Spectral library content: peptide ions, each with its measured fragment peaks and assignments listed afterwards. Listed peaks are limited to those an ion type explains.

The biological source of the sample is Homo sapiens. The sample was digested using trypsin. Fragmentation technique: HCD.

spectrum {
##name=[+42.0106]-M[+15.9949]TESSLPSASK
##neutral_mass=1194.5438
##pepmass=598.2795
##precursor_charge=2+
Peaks
129.102(0.09) [y1-18]
130.086(0.04) [y1-17]
147.113(0.10) [y1]
167.082(0.03) [internal PS-18]
185.092(0.05) [internal PS]
213.087(0.03) [internal TE-18]
216.134(0.04) [y2-18]
227.102(0.06) [b2-64]
231.098(0.03) [internal TE]
234.144(0.14) [y2]
238.118(0.06) [internal PSA-18]
256.129(0.05) [internal PSA]
273.090(0.10) [b2-18]
291.101(0.03) [b2]
305.182(0.10) [y3]
343.161(0.06) [internal PSAS]
392.213(0.07) [y4]
402.134(0.04) [b3-18]
420.142(0.07) [b3]
471.255(0.08) [y5-18]
489.266(1.00) [y5]
494.754(0.03) [y10-18^2]
602.350(0.10) [y6]
689.382(0.15) [y7]
776.414(0.40) [y8]
887.445(0.07) [y9-18]
905.457(0.29) [y9]
1006.505(0.12) [y10]
}
Conf.: 99%

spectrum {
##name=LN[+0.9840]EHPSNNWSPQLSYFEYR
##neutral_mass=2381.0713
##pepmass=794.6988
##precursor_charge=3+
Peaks
101.071(0.22) [imm(Q)]
102.055(0.08) [imm(E)]
110.071(0.37) [imm(H)]
120.081(0.27) [imm(F)]
136.076(0.53) [imm(Y)]
158.093(0.07) [y1-17]
159.091(0.96) [imm(W)]
175.119(0.33) [y1]
185.092(0.09) [internal PS]
198.124(0.20) [internal PQ-28]
201.123(0.09) [a2]
226.118(1.00) [internal PQ]
229.118(0.08) [b2]
267.110(0.08) [internal EH]
321.155(0.09) [y2-17]
338.182(0.47) [y2]
339.205(0.17) [internal PQL]
382.134(0.09) [internal N[+0.9840]EH]
413.178(0.10) [internal PSNN]
467.224(0.19) [y3]
477.207(0.07) [b4-18]
495.219(0.26) [b4]
547.239(0.08) [b9^2]
582.240(0.10) [b10-17^2]
593.282(0.15) [y9-17^2]
601.795(0.35) [y9^2]
614.293(0.30) [y4]
777.357(0.31) [y5]
864.387(0.86) [y6]
907.390(0.34) [b8]
977.473(0.75) [y7]
1088.501(0.13) [y8-17]
1093.469(0.10) [b9]
1105.531(0.22) [y8]
1162.487(0.14) [b10-18]
1180.499(0.20) [b10]
1202.584(0.86) [y9]
1289.615(0.13) [y10]
}
Conf.: 99%

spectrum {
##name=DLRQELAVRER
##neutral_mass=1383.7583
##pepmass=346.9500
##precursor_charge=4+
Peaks
112.087(0.07) [imm(R-17)]
157.108(0.05) [y1-18]
175.119(0.19) [y1]
201.123(0.66) [a2]
229.119(0.05) [b2]
280.169(0.13) [y4^2]
285.168(0.04) [internal RQ]
304.162(0.05) [y2]
307.175(0.04) [y5-17^2]
315.688(0.92) [y5^2]
372.230(0.61) [y6^2]
385.219(0.11) [b3]
386.223(1.00) [y9^3]
414.209(0.09) [internal RQE]
423.918(0.24) [y10^3]
436.751(0.18) [y7^2]
443.236(0.15) [y3-17]
491.774(0.03) [y8-18^2]
492.267(0.16) [y8-17^2]
500.780(0.12) [y8^2]
513.278(0.08) [b4]
527.294(0.07) [internal LRQE]
542.304(0.14) [y4-17]
613.341(0.13) [y5-17]
642.321(0.10) [b5]
}
Conf.: 90%